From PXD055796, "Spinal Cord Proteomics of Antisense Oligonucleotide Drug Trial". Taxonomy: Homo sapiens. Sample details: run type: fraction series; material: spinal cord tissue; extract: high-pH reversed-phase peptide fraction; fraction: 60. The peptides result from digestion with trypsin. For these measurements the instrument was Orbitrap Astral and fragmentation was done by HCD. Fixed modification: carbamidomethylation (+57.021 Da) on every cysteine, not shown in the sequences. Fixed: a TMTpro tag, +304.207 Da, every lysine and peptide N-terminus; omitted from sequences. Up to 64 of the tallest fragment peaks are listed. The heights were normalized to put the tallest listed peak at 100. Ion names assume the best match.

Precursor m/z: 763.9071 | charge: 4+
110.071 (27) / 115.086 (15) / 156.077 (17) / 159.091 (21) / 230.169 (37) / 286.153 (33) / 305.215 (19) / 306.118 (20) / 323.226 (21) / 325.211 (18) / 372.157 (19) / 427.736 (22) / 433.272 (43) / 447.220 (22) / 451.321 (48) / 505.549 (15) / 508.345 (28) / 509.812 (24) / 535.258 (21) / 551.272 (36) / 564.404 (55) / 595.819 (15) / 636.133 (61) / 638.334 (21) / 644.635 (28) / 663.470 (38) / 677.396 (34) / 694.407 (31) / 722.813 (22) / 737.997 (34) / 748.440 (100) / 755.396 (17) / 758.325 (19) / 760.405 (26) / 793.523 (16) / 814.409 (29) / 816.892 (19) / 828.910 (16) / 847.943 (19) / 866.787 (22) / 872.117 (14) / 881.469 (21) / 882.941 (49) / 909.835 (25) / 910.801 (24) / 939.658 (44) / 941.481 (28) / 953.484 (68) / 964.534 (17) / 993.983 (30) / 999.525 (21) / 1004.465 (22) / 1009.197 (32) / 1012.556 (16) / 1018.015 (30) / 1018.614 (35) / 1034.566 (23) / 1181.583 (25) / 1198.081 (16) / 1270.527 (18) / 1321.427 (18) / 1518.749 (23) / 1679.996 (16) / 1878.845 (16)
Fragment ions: 110.071 = immonium H | 305.215 = whole tag | 433.272 = b1 | 451.321 = y1 | 509.812 = y6++ | 564.404 = y2 | 663.470 = y3 | 677.396 = b3 | 748.440 = b4 | 953.484 = b14++ | 1018.015 = b15++ | 1018.614 = y6 | 1518.749 = b11
Assignment: QMIAVADENQNHHLEPEEVLK
Assignment confidence: 0.90
Mods: only the fixed ones
Chemical formula: C120[13C]14H216N32[15N]4O42S
Theoretical neutral mass: 3051.5945 Da
Precursor mass error: +1.6 ppm
Cleavages seen: 9 of 20
Protein match: 45 kDa calcium-binding protein (SDF4, Q9BRK5)
Organism: Homo sapiens
Residues whose order the peaks leave open: M2-I3, V5-N11, H12-L14, P16-E18